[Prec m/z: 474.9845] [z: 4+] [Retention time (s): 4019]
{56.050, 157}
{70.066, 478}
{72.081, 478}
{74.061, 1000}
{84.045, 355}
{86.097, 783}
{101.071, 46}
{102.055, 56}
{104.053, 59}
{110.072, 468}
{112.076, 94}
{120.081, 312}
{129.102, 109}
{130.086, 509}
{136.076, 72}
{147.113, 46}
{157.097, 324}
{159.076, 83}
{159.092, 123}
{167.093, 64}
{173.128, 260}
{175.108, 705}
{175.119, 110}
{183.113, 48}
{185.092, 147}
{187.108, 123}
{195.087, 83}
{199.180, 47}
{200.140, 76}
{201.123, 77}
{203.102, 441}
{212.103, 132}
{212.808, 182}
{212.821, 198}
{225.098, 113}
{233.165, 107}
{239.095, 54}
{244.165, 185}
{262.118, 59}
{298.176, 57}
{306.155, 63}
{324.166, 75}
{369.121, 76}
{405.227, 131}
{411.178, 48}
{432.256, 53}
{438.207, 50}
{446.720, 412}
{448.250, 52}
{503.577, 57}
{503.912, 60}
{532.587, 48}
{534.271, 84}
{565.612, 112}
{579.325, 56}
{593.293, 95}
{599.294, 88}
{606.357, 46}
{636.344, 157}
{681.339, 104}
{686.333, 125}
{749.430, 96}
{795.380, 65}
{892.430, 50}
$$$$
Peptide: TTVSHWVGHPNFEMVR (0.99)
Modifications: none
Formula: C85H125N25O23S
Calculated monoisotopic mass: 1895.9101 Da
Precursor mass error: -0.6 ppm
Matched intensity: 71%
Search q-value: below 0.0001
Measured neutral mass: 1895.909 Da
Residues the ladder does not order: V7-H9, M14-V15
Marked peaks:
* 175.119 = y1
* 405.227 = y3
* 534.271 = y4
* 681.339 = y5
* 795.380 = y6
* 892.430 = y7
* 446.720 = y7^2
* 593.293 = y10^2
* 686.333 = y11^2
* 503.577 = y12^3
* 532.587 = y13^3
* 565.612 = y14^3
* 599.294 = y15^3
* 203.102 = b2
* 438.207 = y7-NH3^2
* 185.092 = b2-H2O
* 74.061 = a1
* 175.108 = a2
* 129.102 = VG-CO internal
* 157.097 = VG internal
* 167.093 = GH-CO internal
* 173.128 = TV-CO internal
* 183.113 = TV-H2O internal
* 187.108 = VS internal
* 195.087 = GH internal
* 201.123 = TV internal
* 212.103 = PN internal
* 225.098 = SH internal
* 262.118 = NF internal
* 306.155 = VSH-H2O internal
* 324.166 = VSH internal
* 411.178 = SHW internal
* 70.066 = immonium P
* 72.081 = immonium V
* 84.045 = immonium E-H2O
* 102.055 = immonium E
* 104.053 = immonium M
* 110.072 = immonium H
* 120.081 = immonium F
* 159.092 = immonium W
* 503.912 = y12^3 13C

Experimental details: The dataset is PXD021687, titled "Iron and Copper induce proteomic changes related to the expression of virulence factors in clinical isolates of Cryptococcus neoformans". The sample material stems from Cryptococcus neoformans VNI. Recorded for this sample: strain: clinical isolate 2807 (VNI); material: cytoplasmic protein extract of yeast cells; medium: minimal medium. Protease used: trypsin. Source instrument: Q Exactive HF.